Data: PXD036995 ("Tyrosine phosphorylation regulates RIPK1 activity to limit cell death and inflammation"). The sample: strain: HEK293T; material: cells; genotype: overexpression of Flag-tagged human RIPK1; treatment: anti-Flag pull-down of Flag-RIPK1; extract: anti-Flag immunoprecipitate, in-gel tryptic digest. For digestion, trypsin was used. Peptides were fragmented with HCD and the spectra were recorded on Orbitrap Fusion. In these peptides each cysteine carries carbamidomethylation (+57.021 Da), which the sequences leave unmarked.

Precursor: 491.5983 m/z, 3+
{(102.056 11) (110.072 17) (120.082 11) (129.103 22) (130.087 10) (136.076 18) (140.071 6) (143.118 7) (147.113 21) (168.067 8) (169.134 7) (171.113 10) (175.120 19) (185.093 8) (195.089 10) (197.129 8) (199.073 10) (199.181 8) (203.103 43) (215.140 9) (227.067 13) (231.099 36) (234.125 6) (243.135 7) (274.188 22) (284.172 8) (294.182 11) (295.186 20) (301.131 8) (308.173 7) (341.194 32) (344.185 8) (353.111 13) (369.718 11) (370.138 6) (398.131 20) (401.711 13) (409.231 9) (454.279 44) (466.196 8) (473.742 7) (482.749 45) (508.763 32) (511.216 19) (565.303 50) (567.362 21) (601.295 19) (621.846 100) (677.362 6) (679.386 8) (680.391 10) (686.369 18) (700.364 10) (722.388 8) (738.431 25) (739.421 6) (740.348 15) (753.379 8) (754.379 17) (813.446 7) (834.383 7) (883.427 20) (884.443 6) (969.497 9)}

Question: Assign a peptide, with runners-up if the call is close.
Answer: TELLVDRENEVR
P(correct): 0.99
Other possibilities: none close

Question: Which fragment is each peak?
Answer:
- Imm-E, 102.056
- y1, 175.120
- a2, 203.103
- b2, 231.099
- y2, 274.188
- b3, 344.185
- y6^2+, 401.711
- y8^2+, 508.763
- y9^2+, 565.303
- y10^2+, 621.846
- y11-18^2+, 677.362
- y11^2+, 686.369
Probably mixed in: EDGNILGHK [z=2] - y1 147.113, y2 284.172, y3 341.194, y4 454.279, y5 567.362, y7 738.431